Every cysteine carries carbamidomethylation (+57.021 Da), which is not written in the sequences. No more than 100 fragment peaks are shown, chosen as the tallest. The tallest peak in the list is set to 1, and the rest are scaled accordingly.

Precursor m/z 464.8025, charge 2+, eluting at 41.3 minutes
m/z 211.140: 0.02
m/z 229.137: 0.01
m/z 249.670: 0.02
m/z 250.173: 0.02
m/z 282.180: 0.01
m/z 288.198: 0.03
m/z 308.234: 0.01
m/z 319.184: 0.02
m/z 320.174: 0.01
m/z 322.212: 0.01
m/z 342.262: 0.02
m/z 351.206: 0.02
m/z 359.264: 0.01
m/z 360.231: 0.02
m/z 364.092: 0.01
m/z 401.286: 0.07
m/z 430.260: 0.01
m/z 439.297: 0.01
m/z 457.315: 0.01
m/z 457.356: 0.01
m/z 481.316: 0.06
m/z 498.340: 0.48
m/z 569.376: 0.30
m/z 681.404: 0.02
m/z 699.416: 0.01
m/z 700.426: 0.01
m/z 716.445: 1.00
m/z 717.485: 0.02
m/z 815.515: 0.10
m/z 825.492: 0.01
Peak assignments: 716.445 y6+; 498.340 y4+; 569.376 y5+; 815.515 y7+; 401.286 y3+; 481.316 y4-NH3+; 288.198 y2+; 249.670 y4++; 360.231 b3+; 699.416 y6-NH3+; 282.180 int(API)
Ranking:
1) LVFAPILR 0.99
Modified residues: none
Formula: C46H77N11O9
Precursor mass error: -0.1 ppm
Share of listed intensity explained: 88%
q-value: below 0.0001
Protein: Uracil phosphoribosyltransferase (upp, B8GYP3)
Location: 72-79
Protein's organism: Caulobacter vibrioides
Precursor neutral mass: 927.590 Da
Stretches of unproven order: L7-R8

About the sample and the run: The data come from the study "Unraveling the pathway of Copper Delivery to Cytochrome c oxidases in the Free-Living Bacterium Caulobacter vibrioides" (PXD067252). Biological source: Caulobacter vibrioides NA1000. Recorded for this sample: strain: NA1000; material: whole cells. The protease here was trypsin. Data acquired on timsTOF Pro.